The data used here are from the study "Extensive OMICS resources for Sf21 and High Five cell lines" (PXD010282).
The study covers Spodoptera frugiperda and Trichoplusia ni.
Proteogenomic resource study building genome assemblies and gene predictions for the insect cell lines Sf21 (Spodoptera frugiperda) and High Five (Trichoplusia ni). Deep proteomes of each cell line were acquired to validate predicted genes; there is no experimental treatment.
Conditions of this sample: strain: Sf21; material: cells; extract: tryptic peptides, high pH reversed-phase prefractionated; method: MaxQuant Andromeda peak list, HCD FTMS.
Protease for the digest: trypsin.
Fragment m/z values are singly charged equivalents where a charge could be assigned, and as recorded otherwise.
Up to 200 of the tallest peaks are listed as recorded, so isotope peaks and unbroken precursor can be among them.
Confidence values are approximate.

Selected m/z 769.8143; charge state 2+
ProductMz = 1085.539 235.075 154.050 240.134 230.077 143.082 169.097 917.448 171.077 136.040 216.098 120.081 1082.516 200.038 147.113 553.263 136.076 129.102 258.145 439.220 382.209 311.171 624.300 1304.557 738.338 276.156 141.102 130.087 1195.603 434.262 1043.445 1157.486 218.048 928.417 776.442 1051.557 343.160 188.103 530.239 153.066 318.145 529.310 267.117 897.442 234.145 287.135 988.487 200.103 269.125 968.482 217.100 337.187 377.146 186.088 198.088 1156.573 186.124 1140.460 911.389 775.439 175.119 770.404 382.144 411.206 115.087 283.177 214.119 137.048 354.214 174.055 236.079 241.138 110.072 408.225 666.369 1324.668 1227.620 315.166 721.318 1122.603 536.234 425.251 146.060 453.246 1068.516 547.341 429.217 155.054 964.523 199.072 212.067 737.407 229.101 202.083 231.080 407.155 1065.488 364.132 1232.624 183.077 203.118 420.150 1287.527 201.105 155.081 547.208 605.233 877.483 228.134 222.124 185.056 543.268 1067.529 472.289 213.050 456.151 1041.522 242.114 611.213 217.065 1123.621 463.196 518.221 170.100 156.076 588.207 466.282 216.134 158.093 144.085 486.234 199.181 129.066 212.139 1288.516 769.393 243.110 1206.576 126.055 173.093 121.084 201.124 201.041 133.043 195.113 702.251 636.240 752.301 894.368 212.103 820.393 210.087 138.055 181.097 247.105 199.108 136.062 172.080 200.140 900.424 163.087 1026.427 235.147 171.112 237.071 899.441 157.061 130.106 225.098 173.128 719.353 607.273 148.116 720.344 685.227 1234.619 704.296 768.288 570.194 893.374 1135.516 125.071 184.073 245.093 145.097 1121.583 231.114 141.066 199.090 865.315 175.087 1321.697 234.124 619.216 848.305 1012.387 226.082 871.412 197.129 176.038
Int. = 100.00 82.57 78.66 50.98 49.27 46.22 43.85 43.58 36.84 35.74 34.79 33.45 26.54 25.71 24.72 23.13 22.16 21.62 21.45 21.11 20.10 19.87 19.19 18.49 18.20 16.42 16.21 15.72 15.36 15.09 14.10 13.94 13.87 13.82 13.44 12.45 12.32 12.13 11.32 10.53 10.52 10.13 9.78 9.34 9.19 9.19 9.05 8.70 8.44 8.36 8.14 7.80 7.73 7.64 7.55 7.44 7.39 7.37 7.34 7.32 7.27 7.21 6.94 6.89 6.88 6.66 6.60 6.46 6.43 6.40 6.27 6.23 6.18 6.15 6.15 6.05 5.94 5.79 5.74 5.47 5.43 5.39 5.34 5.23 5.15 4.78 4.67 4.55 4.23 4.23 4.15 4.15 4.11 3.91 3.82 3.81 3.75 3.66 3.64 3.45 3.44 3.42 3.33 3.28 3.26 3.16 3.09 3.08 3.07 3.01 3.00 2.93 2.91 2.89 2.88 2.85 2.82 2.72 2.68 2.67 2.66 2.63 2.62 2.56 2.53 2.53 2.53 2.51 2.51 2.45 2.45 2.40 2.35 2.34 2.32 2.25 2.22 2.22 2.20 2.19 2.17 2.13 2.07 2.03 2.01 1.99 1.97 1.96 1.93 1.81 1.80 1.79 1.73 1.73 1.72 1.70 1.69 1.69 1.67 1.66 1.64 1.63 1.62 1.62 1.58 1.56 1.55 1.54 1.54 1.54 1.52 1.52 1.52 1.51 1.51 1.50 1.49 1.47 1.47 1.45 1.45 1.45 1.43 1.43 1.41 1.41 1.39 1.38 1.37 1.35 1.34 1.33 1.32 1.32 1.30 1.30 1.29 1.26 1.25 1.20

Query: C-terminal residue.
K = lysine.

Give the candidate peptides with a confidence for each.
1) SM[Oxidation]FNDW[Trp->Kynurenin]NANYEK | fairly high

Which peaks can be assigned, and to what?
[(147.113, "y1"), (276.156, "y2"), (439.220, "y3"), (553.263, "y4"), (624.300, "y5"), (738.338, "y6"), (928.417, "y7"), (1043.445, "y8"), (1157.486, "y9"), (1304.557, "y10"), (235.075, "b2"), (382.144, "b3"), (611.213, "b5"), (129.102, "y1-H2O"), (130.087, "y1-NH3"), (258.145, "y2-H2O"), (536.234, "y4-NH3"), (607.273, "y5-NH3"), (721.318, "y6-NH3"), (911.389, "y7-NH3"), (1026.427, "y8-NH3"), (1140.460, "y9-NH3"), (1287.527, "y10-NH3"), (171.077, "b2-CH4SO"), (217.065, "b2-H2O"), (318.145, "b3-CH4SO"), (364.132, "b3-H2O"), (377.146, "internal FND"), (407.155, "internal NYE"), (420.150, "internal NDW[Trp->Kynurenin]"), (463.196, "internal NANY"), (120.081, "imm F"), (136.076, "imm Y"), (121.084, "imm F iso1"), (130.106, "y1-H2O iso1"), (148.116, "y1 iso1"), (172.080, "b2-CH4SO iso1"), (236.079, "b2 iso1")]

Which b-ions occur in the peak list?
b2, b3 and b5.

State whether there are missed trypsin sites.
No missed cleavages.

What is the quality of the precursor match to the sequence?
Calc. m/z 769.8145, error -0.2 ppm.